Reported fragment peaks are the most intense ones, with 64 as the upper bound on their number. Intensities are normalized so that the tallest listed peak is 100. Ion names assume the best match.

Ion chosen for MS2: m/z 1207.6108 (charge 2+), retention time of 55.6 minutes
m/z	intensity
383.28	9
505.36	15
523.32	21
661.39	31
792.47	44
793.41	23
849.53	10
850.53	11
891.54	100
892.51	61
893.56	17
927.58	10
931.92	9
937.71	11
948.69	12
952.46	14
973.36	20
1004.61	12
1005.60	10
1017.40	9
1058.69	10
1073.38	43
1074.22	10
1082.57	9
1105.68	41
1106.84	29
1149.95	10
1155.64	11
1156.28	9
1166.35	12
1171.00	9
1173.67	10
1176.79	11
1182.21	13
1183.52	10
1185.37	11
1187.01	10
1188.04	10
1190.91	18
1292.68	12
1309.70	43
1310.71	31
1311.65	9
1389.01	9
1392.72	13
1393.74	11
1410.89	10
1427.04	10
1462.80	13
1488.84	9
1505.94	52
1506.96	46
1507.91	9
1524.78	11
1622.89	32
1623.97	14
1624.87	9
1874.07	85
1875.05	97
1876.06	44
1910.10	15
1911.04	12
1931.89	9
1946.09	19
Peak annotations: 505.36 is y_4, 661.39 is y_6, 792.47 is y_7, 891.54 is y_8, 1004.61 is y_9, 1105.68 is y_10, 1462.80 is y_13, 1874.07 is y_17, 937.71 is y_17^2, 973.36 is y_18^2, 1073.38 is y_20^2, 383.28 is b_3, 1309.70 is b_12, 1410.89 is b_13, 1622.89 is b_15, 1910.10 is b_18, 1292.68 is b_12-NH3, 1392.72 is b_13-H2O, 1505.94 is b_14-H2O, 793.41 is y_7 iso1, 892.51 is y_8 iso1, 1005.60 is y_9 iso1, 1106.84 is y_10 iso1, 1310.71 is b_12 iso1, 1506.96 is b_14-H2O iso1, 1623.97 is b_15 iso1, 1875.05 is y_17 iso1, 1911.04 is b_18 iso1
Leading candidate: (cam)-VIISAPANEEDITIVMGVNEDK
Probability: 70%

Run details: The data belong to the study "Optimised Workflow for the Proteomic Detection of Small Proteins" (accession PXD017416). Origin (species): Bacillus subtilis subsp. subtilis str. 168. Recorded for this sample: strain: 168 trp+; material: cells (intracellular proteins); extract: Lys-C digest; method: LTQ Orbitrap Elite, CID. The data were collected using CID fragmentation. The fragment scans are low resolution (about ±0.5 m/z).